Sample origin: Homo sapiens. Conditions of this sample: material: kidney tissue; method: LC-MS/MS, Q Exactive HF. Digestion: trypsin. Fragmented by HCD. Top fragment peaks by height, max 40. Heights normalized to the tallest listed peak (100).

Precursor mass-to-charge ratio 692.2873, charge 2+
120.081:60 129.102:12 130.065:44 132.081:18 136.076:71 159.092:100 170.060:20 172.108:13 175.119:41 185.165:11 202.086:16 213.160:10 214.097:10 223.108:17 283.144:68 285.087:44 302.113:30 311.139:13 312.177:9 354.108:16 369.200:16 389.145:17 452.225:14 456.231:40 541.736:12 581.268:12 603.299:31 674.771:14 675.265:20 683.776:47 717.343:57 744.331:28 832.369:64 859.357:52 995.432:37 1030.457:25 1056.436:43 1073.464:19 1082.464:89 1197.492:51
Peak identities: {"W immonium": 159.092, "y9": 1082.464, "Y immonium": 136.076, "y7": 832.369, "F immonium": 120.081, "y6": 717.343, "y10": 1197.492, "prec-NH3++": 683.776, "y1": 175.119, "y4": 456.231, "y8": 995.432, "y5": 603.299, "b2": 302.113, "b3": 389.145, "y3": 369.200, "y9++": 541.736, "y2": 312.177}
Peptide call: WDSYDNFSGHR (99%)
Mods: none | Theoretical neutral mass: 1382.5640 Da | From protein: Tensin-1 (TNS1, Q9HBL0) | Protein positions: 461-471 | Organism: Homo sapiens | Measured neutral mass: 1382.560 Da | Residues whose order the peaks leave open: none